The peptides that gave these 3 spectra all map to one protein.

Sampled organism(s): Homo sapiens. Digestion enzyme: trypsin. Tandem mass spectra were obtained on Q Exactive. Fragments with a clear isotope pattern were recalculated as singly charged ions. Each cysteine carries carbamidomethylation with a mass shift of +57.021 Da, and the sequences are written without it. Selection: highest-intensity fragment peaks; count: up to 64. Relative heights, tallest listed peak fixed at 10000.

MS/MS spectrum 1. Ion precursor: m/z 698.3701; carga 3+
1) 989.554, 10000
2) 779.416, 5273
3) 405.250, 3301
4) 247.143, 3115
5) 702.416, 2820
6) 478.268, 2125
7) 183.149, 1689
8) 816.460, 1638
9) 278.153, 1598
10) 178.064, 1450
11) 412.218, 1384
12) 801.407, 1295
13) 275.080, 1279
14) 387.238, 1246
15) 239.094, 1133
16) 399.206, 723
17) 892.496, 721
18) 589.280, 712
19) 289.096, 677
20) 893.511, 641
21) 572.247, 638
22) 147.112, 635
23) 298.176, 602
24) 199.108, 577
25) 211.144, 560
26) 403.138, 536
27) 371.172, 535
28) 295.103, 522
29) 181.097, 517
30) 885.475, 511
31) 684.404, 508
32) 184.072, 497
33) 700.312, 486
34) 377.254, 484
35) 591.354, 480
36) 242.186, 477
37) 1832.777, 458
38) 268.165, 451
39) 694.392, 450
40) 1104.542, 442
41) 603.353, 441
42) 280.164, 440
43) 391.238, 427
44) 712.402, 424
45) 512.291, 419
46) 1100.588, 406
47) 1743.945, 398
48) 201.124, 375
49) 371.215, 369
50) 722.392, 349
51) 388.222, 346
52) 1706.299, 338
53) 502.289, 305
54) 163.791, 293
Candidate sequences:
* KIYPTVNCQPLGMISLMK	near certain
Fragment assignments:
| m/z | ion |
|---|---|
| 147.112 | y1 |
| 278.153 | y2 |
| 391.238 | y3 |
| 478.268 | y4 |
| 591.354 | y5 |
| 722.392 | y6 |
| 779.416 | y7 |
| 892.496 | y8 |
| 989.554 | y9 |
| 242.186 | b2 |
| 405.250 | b3 |
| 603.353 | b5 |
| 702.416 | b6 |
| 816.460 | b7 |
| 1104.542 | b9 |
| 1100.588 | y10-NH3 |
| 387.238 | b3-H2O |
| 388.222 | b3-NH3 |
| 684.404 | b6-H2O |
| 377.254 | a3 |
| 181.097 | int PT-H2O |
| 183.149 | int PL-CO |
| 199.108 | int PT |
| 201.124 | int TV |
| 211.144 | int PL |
| 268.165 | int PLG |
| 275.080 | int NC |
| 280.164 | int PTV-H2O |
| 289.096 | int CQ |
| 298.176 | int PTV |
| 399.206 | int PLGM |
| 403.138 | int NCQ |
| 412.218 | int PTVN |
| 512.291 | int PLGMI |
| 572.247 | int PTVNC |

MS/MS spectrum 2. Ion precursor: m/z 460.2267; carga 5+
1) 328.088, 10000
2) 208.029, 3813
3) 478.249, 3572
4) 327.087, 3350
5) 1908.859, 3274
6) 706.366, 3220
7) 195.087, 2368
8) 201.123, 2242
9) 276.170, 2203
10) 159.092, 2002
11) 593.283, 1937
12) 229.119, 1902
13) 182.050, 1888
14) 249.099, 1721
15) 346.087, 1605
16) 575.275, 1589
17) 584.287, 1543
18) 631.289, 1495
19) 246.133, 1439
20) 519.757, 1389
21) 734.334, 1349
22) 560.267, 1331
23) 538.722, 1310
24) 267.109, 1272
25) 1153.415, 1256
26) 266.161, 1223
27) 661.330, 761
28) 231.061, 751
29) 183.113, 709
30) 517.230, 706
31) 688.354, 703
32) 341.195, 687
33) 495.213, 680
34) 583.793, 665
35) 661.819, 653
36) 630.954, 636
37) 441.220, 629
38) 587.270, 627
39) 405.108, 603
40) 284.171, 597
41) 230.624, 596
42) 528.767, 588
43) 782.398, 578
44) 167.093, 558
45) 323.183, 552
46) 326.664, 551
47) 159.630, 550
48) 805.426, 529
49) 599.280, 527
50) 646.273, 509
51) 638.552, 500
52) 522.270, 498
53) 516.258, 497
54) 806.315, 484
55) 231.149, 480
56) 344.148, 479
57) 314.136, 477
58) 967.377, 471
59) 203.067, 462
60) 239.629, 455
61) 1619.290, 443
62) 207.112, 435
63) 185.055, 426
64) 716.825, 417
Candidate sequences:
* FKLDDDLEHQGGHVLDHGHK	near certain
Fragment assignments:
| m/z | ion |
|---|---|
| 284.171 | y2 |
| 341.195 | y3 |
| 478.249 | y4 |
| 239.629 | y4++ |
| 593.283 | y5 |
| 706.366 | y6 |
| 805.426 | y7 |
| 528.767 | y10++ |
| 661.330 | y12++ |
| 441.220 | y12+++ |
| 782.398 | y14++ |
| 560.267 | y15+++ |
| 1908.859 | y17 |
| 276.170 | b2 |
| 734.334 | b6 |
| 266.161 | y2-H2O |
| 323.183 | y3-H2O |
| 575.275 | y5-H2O |
| 688.354 | y6-H2O |
| 519.757 | y10-H2O++ |
| 583.793 | y11-H2O++ |
| 584.287 | y11-NH3++ |
| 346.087 | int DDD |

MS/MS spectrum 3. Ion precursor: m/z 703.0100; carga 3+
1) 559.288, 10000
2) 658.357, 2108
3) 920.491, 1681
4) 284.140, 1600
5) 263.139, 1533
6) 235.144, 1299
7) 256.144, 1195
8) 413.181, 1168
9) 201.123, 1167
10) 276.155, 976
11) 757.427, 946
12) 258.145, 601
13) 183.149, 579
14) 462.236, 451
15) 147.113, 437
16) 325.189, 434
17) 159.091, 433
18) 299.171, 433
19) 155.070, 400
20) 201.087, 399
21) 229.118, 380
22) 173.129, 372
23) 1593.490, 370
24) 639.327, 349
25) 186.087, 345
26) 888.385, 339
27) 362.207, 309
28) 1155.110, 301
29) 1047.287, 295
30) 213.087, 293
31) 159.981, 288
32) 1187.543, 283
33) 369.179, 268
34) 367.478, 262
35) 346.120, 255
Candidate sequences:
* LGQSLDCNAEVYVVPWEK	near certain
Fragment assignments:
| m/z | ion |
|---|---|
| 147.113 | y1 |
| 276.155 | y2 |
| 462.236 | y3 |
| 559.288 | y4 |
| 658.357 | y5 |
| 757.427 | y6 |
| 920.491 | y7 |
| 299.171 | b3 |
| 888.385 | b8 |
| 1187.543 | b11 |
| 258.145 | y2-H2O |
| 369.179 | b4-NH3 |
| 173.129 | int SL-CO |
| 186.087 | int GQ |
| 201.087 | int AE |
| 201.123 | int SL |
| 229.118 | int LD |
| 235.144 | int VY-CO |
| 256.144 | int PW-CO |
| 263.139 | int VY |
| 284.140 | int PW |
| 346.120 | int CNA |
| 362.207 | int VYV |
| 413.181 | int PWE |
| 159.091 | imm(W) |

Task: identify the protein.
Kininogen-1 (KNG1, P01042).

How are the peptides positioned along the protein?
LGQSLDCNAEVYVVPWEK (345-362), KIYPTVNCQPLGMISLMK (363-380), FKLDDDLEHQGGHVLDHGHK (477-496).

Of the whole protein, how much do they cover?
They cover 56 of 644 residues (9%).